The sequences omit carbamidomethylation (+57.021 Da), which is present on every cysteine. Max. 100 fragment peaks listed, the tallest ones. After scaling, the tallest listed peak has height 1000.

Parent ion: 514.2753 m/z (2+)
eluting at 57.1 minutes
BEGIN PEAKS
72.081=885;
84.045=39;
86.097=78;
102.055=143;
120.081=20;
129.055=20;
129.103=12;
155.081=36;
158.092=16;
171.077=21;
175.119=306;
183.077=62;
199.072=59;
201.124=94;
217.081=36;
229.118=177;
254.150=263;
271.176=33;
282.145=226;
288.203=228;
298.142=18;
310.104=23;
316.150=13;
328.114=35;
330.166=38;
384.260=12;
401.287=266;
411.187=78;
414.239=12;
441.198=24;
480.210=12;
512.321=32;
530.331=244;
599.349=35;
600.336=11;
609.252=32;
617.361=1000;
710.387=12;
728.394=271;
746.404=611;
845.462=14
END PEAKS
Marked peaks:
- y1, 175.119
- y2, 288.203
- y3, 401.287
- y4, 530.331
- y5, 617.361
- y6, 746.404
- b2, 183.077
- b3, 282.145
- b4, 411.187
- y1-NH3, 158.092
- y2-NH3, 271.176
- y3-NH3, 384.260
- y4-H2O, 512.321
- y5-H2O, 599.349
- y5-NH3, 600.336
- y6-H2O, 728.394
- y7-H2O²⁺, 414.239
- b5-H2O, 480.210
- b6-H2O, 609.252
- a1, 84.045
- a2, 155.081
- a3, 254.150
- internal ES-H2O, 199.072
- internal VE-CO, 201.124
- internal ES, 217.081
- internal VE, 229.118
- internal VES-H2O, 298.142
- internal VES, 316.150
- internal SEL, 330.166
- imm V, 72.081
- imm L/I, 86.097
- imm E, 102.055
Peptide call: (pyro)-QAVESELLR (99%)
Modified residues: cyclisation to pyroglutamate on the N-terminus
Formula: C44H74N12O16
Bonds covered: 7 of 8
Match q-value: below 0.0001
From protein: Uncharacterized protein (SMACR_06292, A0A8S8ZWH9)
Protein positions: 556-564
Taxon: Sordaria macrospora

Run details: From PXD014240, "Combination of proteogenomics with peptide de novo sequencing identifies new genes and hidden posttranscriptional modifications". The sample was prepared from Sordaria macrospora. Experimental condition: strain: R19027 (wild type); genotype: wild type; genome: PRJNA391581; material: mycelium; time: 7 days; medium: BMM liquid medium; method: trypsin digestion, pH 8. Digest: trypsin.